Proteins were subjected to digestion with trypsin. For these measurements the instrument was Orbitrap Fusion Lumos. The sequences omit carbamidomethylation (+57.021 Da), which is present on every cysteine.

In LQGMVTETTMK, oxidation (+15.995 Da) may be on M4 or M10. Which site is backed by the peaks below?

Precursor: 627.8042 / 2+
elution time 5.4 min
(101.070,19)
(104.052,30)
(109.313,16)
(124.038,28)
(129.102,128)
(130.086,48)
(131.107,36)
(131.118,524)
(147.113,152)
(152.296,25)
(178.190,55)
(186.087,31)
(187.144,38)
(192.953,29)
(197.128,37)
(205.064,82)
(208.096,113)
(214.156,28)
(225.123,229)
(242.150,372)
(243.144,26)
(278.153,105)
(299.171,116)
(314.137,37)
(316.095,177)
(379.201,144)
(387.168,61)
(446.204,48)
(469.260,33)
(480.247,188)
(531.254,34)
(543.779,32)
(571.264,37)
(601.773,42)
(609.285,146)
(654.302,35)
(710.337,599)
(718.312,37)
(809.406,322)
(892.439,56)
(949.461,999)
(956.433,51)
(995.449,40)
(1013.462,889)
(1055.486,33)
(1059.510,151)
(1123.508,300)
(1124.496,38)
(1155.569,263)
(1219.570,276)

The modification is assigned to M4: LQGM[Oxidation]VTETTMK. The ion evidence from y4 at 480.247, y6 at 710.337 and y7 at 809.406 matches a modified M4 and not a modification on M10.

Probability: 99%
Annotated peaks: Q immonium at 101.070; M immonium at 104.052; y1-H2O at 129.102; y1-NH3 at 130.086; y1 at 147.113; internal-QG at 186.087; internal-GM[Oxidation] at 205.064; a2 at 214.156; b2-NH3 at 225.123; b2 at 242.150; y2 at 278.153; b3 at 299.171; y3 at 379.201; b4 at 446.204; y4 at 480.247; y10++ at 571.264; y5 at 609.285; y6 at 710.337; y7 at 809.406; y8-CH4SO at 892.439; y9-CH4SO at 949.461; y8 at 956.433; y9-H2O at 995.449; y9 at 1013.462; y10-H2O at 1123.508; y10-NH3 at 1124.496